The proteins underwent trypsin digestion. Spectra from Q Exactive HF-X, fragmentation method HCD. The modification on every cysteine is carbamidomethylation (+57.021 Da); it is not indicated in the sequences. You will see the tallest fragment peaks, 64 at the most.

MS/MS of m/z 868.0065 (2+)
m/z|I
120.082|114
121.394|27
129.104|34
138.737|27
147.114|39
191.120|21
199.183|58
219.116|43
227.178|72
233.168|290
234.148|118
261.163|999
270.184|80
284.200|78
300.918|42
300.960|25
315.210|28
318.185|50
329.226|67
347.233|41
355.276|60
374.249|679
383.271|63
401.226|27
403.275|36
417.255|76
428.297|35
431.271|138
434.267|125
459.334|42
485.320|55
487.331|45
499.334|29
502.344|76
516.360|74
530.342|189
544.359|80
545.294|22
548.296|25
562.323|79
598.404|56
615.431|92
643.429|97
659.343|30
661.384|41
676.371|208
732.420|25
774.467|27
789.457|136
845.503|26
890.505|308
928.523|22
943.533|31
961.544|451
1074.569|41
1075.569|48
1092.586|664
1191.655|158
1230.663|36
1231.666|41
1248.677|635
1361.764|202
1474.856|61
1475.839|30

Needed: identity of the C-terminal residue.
Residue: lysine (K).

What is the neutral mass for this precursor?
The value is 1733.998 Da, the product of (m/z − 1.00728) and 2.

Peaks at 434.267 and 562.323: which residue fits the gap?
The separation is 128.056, consistent with glutamine (Q) at residue mass 128.059.

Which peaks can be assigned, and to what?
ion	m/z
immonium F	120.08
y1-H2O+	129.10
y1+	147.11
int(LL-CO)	199.18
int(LL)	227.18
a2+	233.17
y2+	234.15
b2+	261.16
int(LGV)	270.18
int(LLG)	284.20
y3-H2O+	329.23
y3+	347.23
b3+	374.25
int(LLGV)	383.27
int(LGVM)	401.23
int(FLLG)	431.27
y4+	434.27
b4+	487.33
a5+	516.36
b5+	544.36
y5-NH3+	545.29
y5+	562.32
a6+	615.43
b6+	643.43
y6-NH3+	659.34
y6+	676.37
b7+	774.47
y7+	789.46
b8+	845.50
y8+	890.51
y9-H2O+	943.53
y9+	961.54
y10-H2O+	1074.57
y10-NH3+	1075.57
y10+	1092.59
y11+	1191.66
y12-H2O+	1230.66
y12-H2O+ 13C	1231.67
y12+	1248.68
y13+	1361.76
y14+	1474.86

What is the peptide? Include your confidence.
LFLLGVMATLNQSLSK [secure, 99%]

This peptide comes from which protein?
Translation initiation factor IF-2 (infB, A0AAW9JZQ6, Carnobacterium maltaromaticum), residues 271 to 286.

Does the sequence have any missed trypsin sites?
It has none.